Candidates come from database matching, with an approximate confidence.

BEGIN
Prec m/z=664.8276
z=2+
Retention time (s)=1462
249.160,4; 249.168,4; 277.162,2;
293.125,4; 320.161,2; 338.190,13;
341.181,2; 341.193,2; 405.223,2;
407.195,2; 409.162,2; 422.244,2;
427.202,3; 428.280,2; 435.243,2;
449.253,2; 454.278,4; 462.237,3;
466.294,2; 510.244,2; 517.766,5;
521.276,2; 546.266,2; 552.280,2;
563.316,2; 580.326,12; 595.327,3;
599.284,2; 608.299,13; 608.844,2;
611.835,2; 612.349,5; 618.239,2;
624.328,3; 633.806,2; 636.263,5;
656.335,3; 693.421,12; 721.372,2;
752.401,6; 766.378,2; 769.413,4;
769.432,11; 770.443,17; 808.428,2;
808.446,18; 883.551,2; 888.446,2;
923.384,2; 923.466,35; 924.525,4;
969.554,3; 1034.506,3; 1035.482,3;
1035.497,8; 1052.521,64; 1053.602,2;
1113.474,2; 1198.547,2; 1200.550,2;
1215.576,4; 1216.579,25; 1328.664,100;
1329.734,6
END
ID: LYEDDINKYR - 99%
Modified residues: none | Calculated monoisotopic mass: 1327.6408 Da | Precursor mass error: -0.1 ppm | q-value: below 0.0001 | Neutral mass: 1327.641 Da
Peak labels: 338.190 (y2), 580.326 (y4), 808.446 (y6), 923.466 (y7), 462.237 (y7^2+), 1052.521 (y8), 1215.576 (y9), 636.263 (b5), 449.253 (y3-NH3), 1034.506 (y8-H2O), 1035.482 (y8-NH3), 1198.547 (y9-NH3), 599.284 (y9-H2O^2+), 249.160 (a2), 1328.664 (p)

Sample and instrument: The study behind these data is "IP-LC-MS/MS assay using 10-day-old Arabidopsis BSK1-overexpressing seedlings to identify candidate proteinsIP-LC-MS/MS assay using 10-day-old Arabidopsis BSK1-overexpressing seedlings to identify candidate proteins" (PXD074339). organism=Arabidopsis thaliana. The proteins were cleaved with trypsin. The peptide ions were fragmented by CID; the mass spectrometer was timsTOF Pro.